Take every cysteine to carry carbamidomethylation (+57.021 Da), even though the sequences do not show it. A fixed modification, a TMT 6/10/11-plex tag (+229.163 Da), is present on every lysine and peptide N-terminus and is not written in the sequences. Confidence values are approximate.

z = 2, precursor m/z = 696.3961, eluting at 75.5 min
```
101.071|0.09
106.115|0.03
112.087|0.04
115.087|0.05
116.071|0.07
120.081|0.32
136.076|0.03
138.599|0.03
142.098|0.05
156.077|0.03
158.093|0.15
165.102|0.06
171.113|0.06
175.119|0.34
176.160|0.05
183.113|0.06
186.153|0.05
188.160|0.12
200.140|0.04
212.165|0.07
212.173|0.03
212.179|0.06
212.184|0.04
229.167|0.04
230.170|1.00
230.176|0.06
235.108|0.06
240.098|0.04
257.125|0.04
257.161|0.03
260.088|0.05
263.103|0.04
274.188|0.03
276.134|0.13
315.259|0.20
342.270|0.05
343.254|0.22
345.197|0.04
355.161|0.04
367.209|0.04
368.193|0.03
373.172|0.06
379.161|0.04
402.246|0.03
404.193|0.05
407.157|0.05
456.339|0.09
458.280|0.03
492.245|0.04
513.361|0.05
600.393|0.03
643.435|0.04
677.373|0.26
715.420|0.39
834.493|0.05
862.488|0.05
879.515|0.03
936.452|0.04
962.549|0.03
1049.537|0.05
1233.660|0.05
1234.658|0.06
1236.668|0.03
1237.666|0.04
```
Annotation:
| m/z | ion |
|---|---|
| 175.119 | y(1) +R |
| 274.188 | y(2) +V |
| 402.246 | y(3) +Q |
| 677.373 | y(5) +FQ |
| 936.452 | y(8) +GSD |
| 1049.537 | y(9) +L |
| 343.254 | b(1) +I |
| 456.339 | b(2) +L |
| 513.361 | b(3) +G |
| 600.393 | b(4) +S |
| 715.420 | b(5) +D |
| 862.488 | b(6) +F |
| 158.093 | y(1)-17 |
| 257.161 | y(2)-17 |
| 315.259 | a(1) |
| 834.493 | a(6) |
| 171.113 | int LG |
| 235.108 | int DF-28 |
| 257.125 | int QQ |
| 260.088 | int GSD |
| 263.103 | int DF |
| 276.134 | int FQ |
| 373.172 | int LGSD |
| 404.193 | int FQQ |
| 407.157 | int GSDF |
| 101.071 | Imm-Q |
| 112.087 | Imm-R-17 |
| 120.081 | Imm-F |
| 230.170 | intact tag |
Best candidate: ILGSDFQQVR [very strong, 99%]
Monoisotopic mass: 1390.7772 Da
Mass error: +0.4 ppm
Explained intensity: 72%
Bond coverage: 9 of 9
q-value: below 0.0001
Taxon: Drosophila melanogaster
Precursor neutral mass: 1390.778 Da
Residues the ladder does not order: none

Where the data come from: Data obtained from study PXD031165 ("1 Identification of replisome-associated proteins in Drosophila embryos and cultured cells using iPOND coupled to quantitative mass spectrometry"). Taxon: Drosophila melanogaster. Sample conditions: material: whole embryos; time: 3-5 h after egg laying (post-MZT); extract: iPOND streptavidin pull-down of EdU-labelled nascent chromatin; multiplexed conditions: EdU pulse and thymidine chase replicates. Peptides were generated by digestion with trypsin. Fragment ions were generated by HCD.